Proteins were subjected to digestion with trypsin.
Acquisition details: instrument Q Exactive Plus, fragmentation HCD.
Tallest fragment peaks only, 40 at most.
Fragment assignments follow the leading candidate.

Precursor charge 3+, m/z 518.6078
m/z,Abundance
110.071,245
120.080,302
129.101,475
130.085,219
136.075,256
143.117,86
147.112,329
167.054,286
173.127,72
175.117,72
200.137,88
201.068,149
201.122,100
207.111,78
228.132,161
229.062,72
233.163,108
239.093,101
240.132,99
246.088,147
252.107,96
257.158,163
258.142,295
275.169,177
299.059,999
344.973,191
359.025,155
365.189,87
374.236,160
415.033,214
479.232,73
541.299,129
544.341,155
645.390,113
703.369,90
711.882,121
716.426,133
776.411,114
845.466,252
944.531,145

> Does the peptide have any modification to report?
No reportable modification.

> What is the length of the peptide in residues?
It contains 14 residues.

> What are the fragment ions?
y1 147.112, y2 275.169, y3 374.236, y5 544.341, y6 645.390, y7 716.426, y8 845.466, y9 944.531, y10^2 541.299, y13^2 711.882, b2 246.088, y1-H2O 129.101, y1-NH3 130.085, y2-H2O 257.158, y2-NH3 258.142, y13-NH3^2 703.369, b2-NH3 229.062, internal LNH 365.189, internal NLNH 479.232, imm H 110.071

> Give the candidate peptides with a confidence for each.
{"MNLNHVEATGLVQK": "99%"}

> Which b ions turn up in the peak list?
b2.

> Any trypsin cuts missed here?
None.

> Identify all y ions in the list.
y1, y2, y3, y5, y6, y7, y8, y9, y10 and y13.